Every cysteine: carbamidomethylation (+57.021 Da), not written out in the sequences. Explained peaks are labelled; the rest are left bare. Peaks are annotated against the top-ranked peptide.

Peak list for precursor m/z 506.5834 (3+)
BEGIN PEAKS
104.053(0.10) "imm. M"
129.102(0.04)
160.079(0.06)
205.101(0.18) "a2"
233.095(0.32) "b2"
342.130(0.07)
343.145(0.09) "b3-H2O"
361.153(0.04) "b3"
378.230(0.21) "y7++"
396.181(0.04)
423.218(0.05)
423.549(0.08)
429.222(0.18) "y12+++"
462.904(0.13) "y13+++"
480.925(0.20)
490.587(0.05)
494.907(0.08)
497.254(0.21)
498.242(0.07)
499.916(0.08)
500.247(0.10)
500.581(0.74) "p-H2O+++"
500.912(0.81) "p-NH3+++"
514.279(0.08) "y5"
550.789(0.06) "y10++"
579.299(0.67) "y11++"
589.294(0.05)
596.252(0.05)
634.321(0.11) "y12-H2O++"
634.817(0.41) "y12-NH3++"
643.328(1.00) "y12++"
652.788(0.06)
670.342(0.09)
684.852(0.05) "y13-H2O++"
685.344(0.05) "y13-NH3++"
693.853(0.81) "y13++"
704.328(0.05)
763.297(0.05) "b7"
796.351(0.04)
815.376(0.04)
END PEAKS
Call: MTQGTEDLKGPGQR [high, 90%]
Monoisotopic mass: 1516.7304 Da
Precursor neutral mass: 1516.728 Da
Order not shown by the fragments: T5-D7, L8-K9, G10-R14

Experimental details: Experimental condition: run type: standard. Fragmentation | HCD. Origin: chemical peptide synthesis.